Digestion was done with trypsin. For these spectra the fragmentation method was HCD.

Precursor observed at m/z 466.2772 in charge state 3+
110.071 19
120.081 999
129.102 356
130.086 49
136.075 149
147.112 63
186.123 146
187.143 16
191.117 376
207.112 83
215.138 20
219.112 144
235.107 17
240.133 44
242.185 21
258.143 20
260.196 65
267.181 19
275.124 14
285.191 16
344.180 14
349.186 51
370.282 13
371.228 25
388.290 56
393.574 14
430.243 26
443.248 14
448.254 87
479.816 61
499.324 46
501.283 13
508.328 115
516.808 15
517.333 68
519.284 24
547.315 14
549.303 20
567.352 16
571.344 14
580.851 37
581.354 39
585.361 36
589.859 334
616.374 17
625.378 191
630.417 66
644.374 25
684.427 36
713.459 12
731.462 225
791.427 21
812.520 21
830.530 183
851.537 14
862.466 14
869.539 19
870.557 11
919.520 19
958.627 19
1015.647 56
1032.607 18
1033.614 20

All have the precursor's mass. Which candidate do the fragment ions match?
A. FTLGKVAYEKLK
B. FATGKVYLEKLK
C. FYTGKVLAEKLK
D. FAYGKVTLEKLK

Choice D (FAYGKVTLEKLK). Matched b and y ion counts: 6 for A, 8 for B, 5 for C and 14 for D.

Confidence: 0.99
Annotation: 120.081 (F immonium), 129.102 (y1-H2O), 130.086 (y1-NH3), 136.075 (Y immonium), 147.112 (y1), 186.123 (internal-GK), 187.143 (internal-TL-CO), 191.117 (a2), 207.112 (internal-AY-CO), 215.138 (internal-TL), 219.112 (b2), 235.107 (internal-AY), 240.133 (internal-EK-H2O), 242.185 (y2-H2O), 258.143 (internal-EK), 260.196 (y2), 285.191 (internal-GKV), 344.180 (internal-TLE), 349.186 (internal-YGK), 370.282 (y3-H2O), 371.228 (internal-LEK), 388.290 (y3), 393.574 (y10+++), 443.248 (internal-VTLE), 448.254 (internal-YGKV), 479.816 (y8++), 499.324 (y4-H2O), 508.328 (y9++), 517.333 (y4), 580.851 (y10-H2O++), 581.354 (y10-H2O++ M+1), 589.859 (y10++), 616.374 (y11-H2O++), 625.378 (y11++), 630.417 (y5), 713.459 (y6-H2O), 731.462 (y6), 812.520 (y7-H2O), 830.530 (y7), 958.627 (y8), 1015.647 (y9)